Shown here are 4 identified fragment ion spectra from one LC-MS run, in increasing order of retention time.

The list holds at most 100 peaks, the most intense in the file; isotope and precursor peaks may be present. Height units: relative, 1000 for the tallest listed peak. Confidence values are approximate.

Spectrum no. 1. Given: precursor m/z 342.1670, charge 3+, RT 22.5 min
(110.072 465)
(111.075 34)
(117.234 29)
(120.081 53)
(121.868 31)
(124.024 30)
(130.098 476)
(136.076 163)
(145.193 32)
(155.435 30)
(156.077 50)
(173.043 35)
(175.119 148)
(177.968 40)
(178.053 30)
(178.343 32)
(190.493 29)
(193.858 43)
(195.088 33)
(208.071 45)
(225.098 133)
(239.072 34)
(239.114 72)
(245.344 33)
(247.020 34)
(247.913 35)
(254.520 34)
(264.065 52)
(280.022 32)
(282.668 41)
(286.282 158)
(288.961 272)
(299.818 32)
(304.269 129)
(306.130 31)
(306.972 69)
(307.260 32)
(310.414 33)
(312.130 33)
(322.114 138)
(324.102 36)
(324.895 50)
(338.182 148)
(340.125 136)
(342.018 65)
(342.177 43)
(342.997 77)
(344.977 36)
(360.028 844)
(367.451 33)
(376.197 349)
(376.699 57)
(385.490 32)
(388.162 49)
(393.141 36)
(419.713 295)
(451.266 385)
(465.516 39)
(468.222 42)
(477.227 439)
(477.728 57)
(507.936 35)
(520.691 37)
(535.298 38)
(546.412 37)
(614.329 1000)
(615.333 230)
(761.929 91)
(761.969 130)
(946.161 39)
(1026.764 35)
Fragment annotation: y1 (175.119), y2 (338.182), y3 (451.266), y4 (614.329), y5²⁺ (376.197), y6²⁺ (419.713), y7²⁺ (477.227), y7-H2O²⁺ (468.222), internal SH (225.098), internal N[+0.9840]SH-H2O (322.114), internal N[+0.9840]SH (340.125), internal SHY (388.162), H immonium (110.072), Y immonium (136.076), H immonium iso1 (111.075), y5²⁺ iso1 (376.699), y7²⁺ iso1 (477.728), y4 iso1 (615.333)
What it could be:
- AN[+0.9840]SHYLYR 99%
Bonds covered: 7 of 7
Species: Homo sapiens
Neutral mass: 1023.479 Da

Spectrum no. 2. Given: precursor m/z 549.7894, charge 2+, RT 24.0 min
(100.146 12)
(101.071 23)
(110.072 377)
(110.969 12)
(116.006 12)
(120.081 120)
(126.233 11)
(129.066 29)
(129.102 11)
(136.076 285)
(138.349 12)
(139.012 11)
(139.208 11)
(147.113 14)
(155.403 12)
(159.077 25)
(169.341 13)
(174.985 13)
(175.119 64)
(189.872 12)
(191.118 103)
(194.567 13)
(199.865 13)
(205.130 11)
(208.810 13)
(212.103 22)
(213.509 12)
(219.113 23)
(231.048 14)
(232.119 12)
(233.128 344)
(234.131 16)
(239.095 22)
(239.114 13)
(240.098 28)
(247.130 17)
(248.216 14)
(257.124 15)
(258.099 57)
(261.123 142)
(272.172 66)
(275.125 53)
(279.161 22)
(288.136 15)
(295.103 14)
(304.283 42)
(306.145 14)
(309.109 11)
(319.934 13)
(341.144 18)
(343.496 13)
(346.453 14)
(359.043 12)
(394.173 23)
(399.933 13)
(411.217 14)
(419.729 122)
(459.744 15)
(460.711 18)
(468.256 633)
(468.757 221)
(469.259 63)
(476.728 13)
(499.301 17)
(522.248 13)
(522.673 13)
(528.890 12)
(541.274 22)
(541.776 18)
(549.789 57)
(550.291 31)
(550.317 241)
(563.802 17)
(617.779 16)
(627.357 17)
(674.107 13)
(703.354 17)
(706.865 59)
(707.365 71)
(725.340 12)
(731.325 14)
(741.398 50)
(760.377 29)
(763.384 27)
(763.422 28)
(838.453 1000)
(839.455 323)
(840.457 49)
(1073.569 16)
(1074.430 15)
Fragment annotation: y1 (175.119), y2 (272.172), y4 (499.301), y5 (627.357), y6 (741.398), y7 (838.453), y7²⁺ (419.729), y8²⁺ (468.256), b2 (261.123), y7-NH3²⁺ (411.217), y8-NH3²⁺ (459.744), a2 (233.128), prec-NH3²⁺ (541.274), prec²⁺ (549.789), internal PN (212.103), Q immonium (101.071), Y immonium (136.076), a2 iso1 (234.131), y8²⁺ iso1 (468.757), y8²⁺ iso2 (469.259), prec-NH3²⁺ iso1 (541.776), prec²⁺ iso1 (550.291), y7 iso1 (839.455), y7 iso2 (840.457)
What it could be:
- YPPNQNIPR 99%
Bonds covered: 7 of 8
Species: Homo sapiens
Neutral mass: 1097.564 Da

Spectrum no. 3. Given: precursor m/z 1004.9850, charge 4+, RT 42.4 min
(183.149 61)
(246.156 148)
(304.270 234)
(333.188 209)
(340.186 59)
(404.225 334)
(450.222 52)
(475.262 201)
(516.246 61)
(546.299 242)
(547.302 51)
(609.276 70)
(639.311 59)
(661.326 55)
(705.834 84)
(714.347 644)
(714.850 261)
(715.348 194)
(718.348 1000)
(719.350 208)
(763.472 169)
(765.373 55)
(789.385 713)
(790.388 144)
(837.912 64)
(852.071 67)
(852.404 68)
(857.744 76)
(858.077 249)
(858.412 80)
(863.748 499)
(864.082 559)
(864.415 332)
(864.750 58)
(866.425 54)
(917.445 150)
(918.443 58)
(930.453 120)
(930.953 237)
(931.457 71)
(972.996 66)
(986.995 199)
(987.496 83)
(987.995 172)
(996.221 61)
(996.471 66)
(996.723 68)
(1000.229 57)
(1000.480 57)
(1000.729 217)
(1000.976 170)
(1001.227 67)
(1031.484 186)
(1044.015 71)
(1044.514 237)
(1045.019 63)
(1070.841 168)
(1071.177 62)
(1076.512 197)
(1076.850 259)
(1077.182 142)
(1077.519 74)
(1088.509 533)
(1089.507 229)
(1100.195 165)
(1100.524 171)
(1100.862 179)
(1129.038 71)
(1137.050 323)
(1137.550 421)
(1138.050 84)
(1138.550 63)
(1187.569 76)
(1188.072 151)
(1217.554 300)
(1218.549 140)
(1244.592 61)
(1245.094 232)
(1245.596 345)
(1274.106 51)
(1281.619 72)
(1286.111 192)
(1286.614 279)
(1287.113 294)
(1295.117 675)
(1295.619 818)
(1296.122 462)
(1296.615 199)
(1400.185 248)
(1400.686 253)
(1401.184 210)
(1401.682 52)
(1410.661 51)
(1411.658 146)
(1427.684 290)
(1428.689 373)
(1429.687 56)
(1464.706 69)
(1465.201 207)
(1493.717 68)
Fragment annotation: y2 (246.156), y3 (333.188), y4 (404.225), y5 (475.262), y7 (661.326), y8 (718.348), y9 (789.385), y10 (917.445), y11 (1031.484), y11²⁺ (516.246), y12 (1088.509), y13 (1217.554), y13²⁺ (609.276), y15 (1427.684), y15²⁺ (714.347), b4 (546.299), b14²⁺ (837.912), b15²⁺ (866.425), b16²⁺ (930.453), b17²⁺ (986.995), b18²⁺ (1044.015), b20²⁺ (1137.050), b21²⁺ (1187.569), b22²⁺ (1244.592), b23²⁺ (1295.117), b23³⁺ (863.748), b25²⁺ (1400.185), b26²⁺ (1464.706), b29³⁺ (1076.512), b30³⁺ (1100.195), y10-H2O²⁺ (450.222), y15-NH3 (1410.661), y15-NH3²⁺ (705.834), b23-H2O²⁺ (1286.111), prec-H2O⁴⁺ (1000.229), prec-NH3⁴⁺ (1000.480), internal PIE (340.186), internal PIEGNQ (639.311), b4 iso1 (547.302), y15²⁺ iso1 (714.850), y15²⁺ iso2 (715.348), y8 iso1 (719.350), y9 iso1 (790.388), b23³⁺ iso1 (864.082), b23³⁺ iso2 (864.415), b23³⁺ iso3 (864.750), y10 iso1 (918.443), b16²⁺ iso1 (930.953), b16²⁺ iso2 (931.457), b17²⁺ iso1 (987.496), b17²⁺ iso2 (987.995), prec-NH3⁴⁺ iso1 (1000.729), prec-NH3⁴⁺ iso2 (1000.976), prec-NH3⁴⁺ iso3 (1001.227), b18²⁺ iso1 (1044.514), b18²⁺ iso2 (1045.019), b29³⁺ iso1 (1076.850), b29³⁺ iso2 (1077.182), b29³⁺ iso3 (1077.519), y12 iso1 (1089.507), b30³⁺ iso1 (1100.524), b30³⁺ iso2 (1100.862), b20²⁺ iso1 (1137.550), b20²⁺ iso2 (1138.050), b20²⁺ iso3 (1138.550), b21²⁺ iso1 (1188.072), y13 iso1 (1218.549), b22²⁺ iso1 (1245.094), b22²⁺ iso2 (1245.596), b23-H2O²⁺ iso1 (1286.614), b23-H2O²⁺ iso2 (1287.113), b23²⁺ iso1 (1295.619), b23²⁺ iso2 (1296.122), b23²⁺ iso3 (1296.615), b25²⁺ iso1 (1400.686), b25²⁺ iso2 (1401.184), b25²⁺ iso3 (1401.682), y15-NH3 iso1 (1411.658), y15 iso1 (1428.689), y15 iso2 (1429.687), b26²⁺ iso1 (1465.201)
What it could be:
- FREIQQELSSGRNEGQLNGETNTPIEGNQAGDAAASAR with an M+1 precursor 90%
Bonds covered: 21 of 37
Species: Homo sapiens
Neutral mass: 4015.911 Da (M+1 peak)

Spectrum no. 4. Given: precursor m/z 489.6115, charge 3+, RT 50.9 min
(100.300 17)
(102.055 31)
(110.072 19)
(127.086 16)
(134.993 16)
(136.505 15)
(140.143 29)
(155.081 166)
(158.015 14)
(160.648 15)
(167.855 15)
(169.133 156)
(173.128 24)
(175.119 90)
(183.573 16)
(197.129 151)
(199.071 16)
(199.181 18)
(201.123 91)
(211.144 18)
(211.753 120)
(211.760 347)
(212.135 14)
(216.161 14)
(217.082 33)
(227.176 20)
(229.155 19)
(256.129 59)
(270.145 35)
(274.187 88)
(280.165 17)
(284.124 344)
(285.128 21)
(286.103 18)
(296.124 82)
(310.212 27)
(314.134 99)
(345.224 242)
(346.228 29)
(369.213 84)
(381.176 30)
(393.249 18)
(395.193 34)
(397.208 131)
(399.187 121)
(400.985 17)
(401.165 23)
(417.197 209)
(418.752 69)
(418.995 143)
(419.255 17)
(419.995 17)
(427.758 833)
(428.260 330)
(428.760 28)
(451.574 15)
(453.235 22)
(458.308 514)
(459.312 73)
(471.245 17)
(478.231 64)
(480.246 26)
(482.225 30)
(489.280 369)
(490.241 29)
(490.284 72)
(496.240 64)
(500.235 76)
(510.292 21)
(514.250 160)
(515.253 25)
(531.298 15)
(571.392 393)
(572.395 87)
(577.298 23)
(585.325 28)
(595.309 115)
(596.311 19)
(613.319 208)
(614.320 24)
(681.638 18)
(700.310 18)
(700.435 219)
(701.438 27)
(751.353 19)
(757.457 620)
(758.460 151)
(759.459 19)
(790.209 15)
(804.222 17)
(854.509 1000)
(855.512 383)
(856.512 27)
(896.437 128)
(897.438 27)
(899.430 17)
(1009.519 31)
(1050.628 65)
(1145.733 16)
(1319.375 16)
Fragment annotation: y1 (175.119), y2 (274.187), y3 (345.224), y4 (458.308), y5 (571.392), y6 (700.435), y7 (757.457), y8 (854.509), y8²⁺ (427.758), y10 (1050.628), b2 (201.123), b4 (417.197), b5 (514.250), b6 (613.319), b9 (896.437), b10 (1009.519), y8-H2O²⁺ (418.752), b3-H2O (270.145), b4-H2O (399.187), b5-H2O (496.240), b6-H2O (595.309), a2 (173.128), a6 (585.325), internal PG-CO (127.086), internal PG (155.081), internal PV-CO (169.133), internal PV (197.129), internal SE-H2O (199.071), internal II-CO (199.181), internal SE (217.082), internal II (227.176), internal PGE (284.124), internal SEP-H2O (296.124), internal SEP (314.134), internal PGEI (397.208), internal SSEP (401.165), internal PVPGE (480.246), internal PGEII (510.292), E immonium (102.055), internal PGE iso1 (285.128), y3 iso1 (346.228), y8-H2O²⁺ iso1 (419.255), y8²⁺ iso1 (428.260), y8²⁺ iso2 (428.760), y4 iso1 (459.312), b5 iso1 (515.253), y5 iso1 (572.395), b6-H2O iso1 (596.311), b6 iso1 (614.320), y6 iso1 (701.438), y7 iso1 (758.460), y7 iso2 (759.459), y8 iso1 (855.512), y8 iso2 (856.512), b9 iso1 (897.438)
What it could be:
- ISSEPVPGEIIAVR 99%
Bonds covered: 11 of 13
Species: Homo sapiens
Neutral mass: 1465.813 Da

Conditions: Sample source (organism): Homo sapiens. Sample details: strain: U2OS; material: cells; extract: SUMO-modified peptides enriched; method: Q Exactive HF, fractionated; fraction: fraction 3. Protein cleavage by trypsin. The fragments were produced by HCD.